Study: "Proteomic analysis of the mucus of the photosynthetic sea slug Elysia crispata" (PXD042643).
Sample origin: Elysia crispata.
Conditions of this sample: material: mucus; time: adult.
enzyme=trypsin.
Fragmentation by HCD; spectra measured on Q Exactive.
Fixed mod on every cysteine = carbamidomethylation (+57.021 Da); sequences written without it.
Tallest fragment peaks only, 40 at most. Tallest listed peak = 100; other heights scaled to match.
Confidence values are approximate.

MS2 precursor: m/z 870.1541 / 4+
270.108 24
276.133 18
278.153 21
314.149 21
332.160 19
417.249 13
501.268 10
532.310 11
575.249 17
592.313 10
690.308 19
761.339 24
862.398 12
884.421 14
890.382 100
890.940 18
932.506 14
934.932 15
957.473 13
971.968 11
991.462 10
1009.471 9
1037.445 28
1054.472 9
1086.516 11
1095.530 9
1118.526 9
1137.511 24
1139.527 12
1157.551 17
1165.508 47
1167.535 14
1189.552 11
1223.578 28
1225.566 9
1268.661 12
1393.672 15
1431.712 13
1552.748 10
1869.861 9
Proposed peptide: FRCPEAEFQPSFLGMESAGIHETTYNSIMK (prob. 90%)
Modified residues: only the fixed ones; Elemental formula: C153H229N39O48S3; Error: +1.0 ppm; Observed mass: 3476.587 Da; Stretches of unproven order: F1-E5, P10-F12, G14-A18, G19-I20, T23-Y25, N26-I28, M29-K30
Matched peaks: 890.382 [b7] | 1165.508 [b9] | 1037.445 [b8] | 1223.578 [y10] | 761.339 [b6] | 1137.511 [a9] | 278.153 [y2] | 314.149 [int(PSF-H2O)] | 690.308 [b5] | 332.160 [int(PSF)] | 276.133 [int(FQ)] | 1393.672 [y12] | 934.932 [y17 2+] | 957.473 [y8] | 1086.516 [y9] | 991.462 [y18 2+] | 592.313 [y5]